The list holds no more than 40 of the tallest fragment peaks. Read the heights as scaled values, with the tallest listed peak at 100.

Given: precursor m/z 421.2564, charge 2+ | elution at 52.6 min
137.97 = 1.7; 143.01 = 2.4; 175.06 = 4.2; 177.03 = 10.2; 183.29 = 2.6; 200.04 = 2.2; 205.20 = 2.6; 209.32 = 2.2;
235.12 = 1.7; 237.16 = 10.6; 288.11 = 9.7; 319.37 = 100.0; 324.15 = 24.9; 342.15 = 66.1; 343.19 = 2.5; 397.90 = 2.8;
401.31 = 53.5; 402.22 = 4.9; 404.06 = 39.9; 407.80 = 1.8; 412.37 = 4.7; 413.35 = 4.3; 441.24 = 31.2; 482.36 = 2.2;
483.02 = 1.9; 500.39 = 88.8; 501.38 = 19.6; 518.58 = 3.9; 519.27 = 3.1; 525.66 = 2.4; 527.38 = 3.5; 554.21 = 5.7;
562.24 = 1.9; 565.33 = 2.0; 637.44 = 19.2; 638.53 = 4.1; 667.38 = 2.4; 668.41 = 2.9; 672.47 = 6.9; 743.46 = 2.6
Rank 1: GFHVLLR (confidence 99%)
Precursor mass error: +1.5 ppm; Intensity explained: 81%; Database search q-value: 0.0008; Protein match: Methylmalonyl-CoA epimerase (H641_01898, U1FEA6); Position in protein: 34-40; Precursor neutral mass: 840.498 Da; Residues the ladder does not order: G1-F2
Assignments: y1+ (175.06), y2+ (288.11), y3+ (401.31), y4+ (500.39), y5+ (637.44), y5++ (319.37), b2+ (205.20), b3+ (342.15), b4+ (441.24), b5+ (554.21), b6+ (667.38), y4-H2O+ (482.36), b3-H2O+ (324.15), a2+ (177.03), precursor-H2O++ (412.37), y3+ M+1 (402.22), y4+ M+1 (501.38), y5+ M+1 (638.53)

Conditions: Organism: Cutibacterium granulosum DSM 20700. Digest: trypsin. Data were collected with CID fragmentation on Orbitrap Fusion Lumos. The fragment scans are low resolution (about ±0.5 m/z).